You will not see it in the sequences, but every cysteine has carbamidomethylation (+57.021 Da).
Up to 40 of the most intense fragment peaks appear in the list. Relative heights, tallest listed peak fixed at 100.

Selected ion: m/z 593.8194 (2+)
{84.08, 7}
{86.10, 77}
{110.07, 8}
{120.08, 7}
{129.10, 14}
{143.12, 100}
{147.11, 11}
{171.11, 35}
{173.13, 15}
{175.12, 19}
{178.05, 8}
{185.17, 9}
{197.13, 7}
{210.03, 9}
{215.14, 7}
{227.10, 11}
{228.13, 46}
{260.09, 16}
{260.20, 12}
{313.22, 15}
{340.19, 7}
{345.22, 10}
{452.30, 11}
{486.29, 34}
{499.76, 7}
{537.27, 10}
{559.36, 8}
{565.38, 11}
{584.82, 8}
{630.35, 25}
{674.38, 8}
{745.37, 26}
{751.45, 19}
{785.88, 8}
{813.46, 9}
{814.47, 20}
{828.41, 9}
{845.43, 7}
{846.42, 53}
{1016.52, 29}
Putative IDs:
* GIGLTDGSPEIK (99%)
PTMs: none; Formula: C51H87N13O19; Theoretical neutral mass: 1185.6241 Da; Precursor error: +0.1 ppm; Bonds covered: 8 of 11; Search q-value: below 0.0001; Taxon: Amycolatopsis mediterranei; Neutral mass: 1185.624 Da
Fragment matches: immonium K-NH3 84.08, immonium L/I 86.10, y1-H2O 129.10, a2 143.12, y1 147.11, b2 171.11, int. LT-H2O 197.13, int. LT 215.14, int. PE 227.10, b3 228.13, int. DGS 260.09, y2 260.20, int. PEI 340.19, y4 486.29, y10-H2O++ 499.76, p-H2O++ 584.82, y6 630.35, y7 745.37, y8-H2O 828.41, y8 846.42, y10 1016.52
Probable co-eluting peptide: RPVVIADADGNDTIAVR, 3+, precursor 594.65. Ions: y1 175.12, y3 345.22, b4 452.30, y5 559.36, b5 565.38, b7 751.45

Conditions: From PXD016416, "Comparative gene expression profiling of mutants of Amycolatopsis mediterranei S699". Sample source (organism): Amycolatopsis mediterranei S699. Sample details: material: cells. The peptides come from proteins digested with trypsin. Instrument | Q Exactive.